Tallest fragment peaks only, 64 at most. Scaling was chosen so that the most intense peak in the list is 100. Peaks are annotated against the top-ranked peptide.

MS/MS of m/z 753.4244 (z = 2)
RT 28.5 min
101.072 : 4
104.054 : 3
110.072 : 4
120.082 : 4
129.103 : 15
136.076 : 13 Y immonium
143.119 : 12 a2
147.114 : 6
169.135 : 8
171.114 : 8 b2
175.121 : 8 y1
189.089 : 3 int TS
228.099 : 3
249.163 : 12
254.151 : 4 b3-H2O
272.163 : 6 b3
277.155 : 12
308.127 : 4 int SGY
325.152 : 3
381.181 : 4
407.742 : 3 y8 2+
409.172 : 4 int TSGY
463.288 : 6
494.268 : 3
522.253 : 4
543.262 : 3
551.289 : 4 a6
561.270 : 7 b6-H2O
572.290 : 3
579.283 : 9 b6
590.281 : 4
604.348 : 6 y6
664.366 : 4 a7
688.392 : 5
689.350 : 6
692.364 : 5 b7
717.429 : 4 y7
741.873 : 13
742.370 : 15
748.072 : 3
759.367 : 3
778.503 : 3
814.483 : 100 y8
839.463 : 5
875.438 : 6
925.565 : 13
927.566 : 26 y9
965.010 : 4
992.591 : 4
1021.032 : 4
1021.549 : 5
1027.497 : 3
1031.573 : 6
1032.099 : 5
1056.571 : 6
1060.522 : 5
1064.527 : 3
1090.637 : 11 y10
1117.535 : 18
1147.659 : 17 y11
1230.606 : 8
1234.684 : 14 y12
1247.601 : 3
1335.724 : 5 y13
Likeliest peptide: GITSGYLPLSATAVR
Match confidence: 0.99
Calculated mass: 1504.8249 Da
Precursor mass error: +6.2 ppm
Residues the ladder does not order: G1-I2, S10-V14
Further peaks fit a co-eluting peptide: LYIGGQWVEGAEGK (2+), giving 147.114: y1, 277.155: b2, 590.281: y6, 689.350: y7, 875.438: y8, 1117.535: y11

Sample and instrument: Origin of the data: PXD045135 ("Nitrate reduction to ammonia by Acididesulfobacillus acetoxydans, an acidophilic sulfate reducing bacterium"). This sample is of Acididesulfobacillus acetoxydans origin. Sample details: strain: DSM 29876; material: cells; medium: anoxic basal medium with glycerol and yeast extract; time: mid-exponential phase; treatment: nitrate as electron acceptor (20 mM nitrate). The protein sample was treated with trypsin for digestion. Acquisition details: instrument Orbitrap Exploris 480, fragmentation HCD.